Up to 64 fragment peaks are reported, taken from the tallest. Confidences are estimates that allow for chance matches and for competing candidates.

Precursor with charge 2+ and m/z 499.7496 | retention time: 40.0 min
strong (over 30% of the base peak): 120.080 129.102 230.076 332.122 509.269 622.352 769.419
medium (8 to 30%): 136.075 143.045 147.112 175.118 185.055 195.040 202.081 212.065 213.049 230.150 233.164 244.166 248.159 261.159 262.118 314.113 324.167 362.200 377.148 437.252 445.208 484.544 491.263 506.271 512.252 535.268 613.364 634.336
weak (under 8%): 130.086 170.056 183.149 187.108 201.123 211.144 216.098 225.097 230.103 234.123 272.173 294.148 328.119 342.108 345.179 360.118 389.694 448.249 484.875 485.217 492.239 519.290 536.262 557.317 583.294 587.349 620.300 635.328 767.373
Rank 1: DNFLFNTK (0.99)
PTMs: none
Chemical formula: C46H67N11O14
Bond coverage: 6 of 7
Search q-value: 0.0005
Neutral mass: 997.485 Da
Order not fixed by the main ion series: D1-N2
Explained peaks:
m/z 120.08: imm(F)
m/z 509.27: y4
m/z 230.08: b2
m/z 622.35: y5
m/z 129.10: y1-H2O
m/z 769.42: y6
m/z 248.16: y2
m/z 362.20: y3
m/z 147.11: y1
m/z 213.05: b2-NH3
m/z 202.08: a2
m/z 212.07: b2-H2O
m/z 230.15: y2-H2O
m/z 262.12: internal-NF
m/z 233.16: internal-FL-CO
m/z 261.16: internal-FL
m/z 377.15: b3
m/z 491.26: y4-H2O
m/z 234.12: internal-NF-CO
m/z 130.09: y1-NH3
m/z 216.10: internal-NT
m/z 360.12: b3-NH3
m/z 492.24: y4-NH3

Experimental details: Source organism: Caenorhabditis elegans. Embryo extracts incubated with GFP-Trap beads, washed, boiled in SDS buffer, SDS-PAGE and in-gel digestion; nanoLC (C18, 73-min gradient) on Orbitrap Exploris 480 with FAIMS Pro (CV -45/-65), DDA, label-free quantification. Sample conditions: material: embryos; treatment: heat stress (26 °C); extract: GFP-Trap immunoprecipitation. Proteins were proteolysed with trypsin. Mass spectrometer: Orbitrap Exploris 480. Fragmentation method: HCD.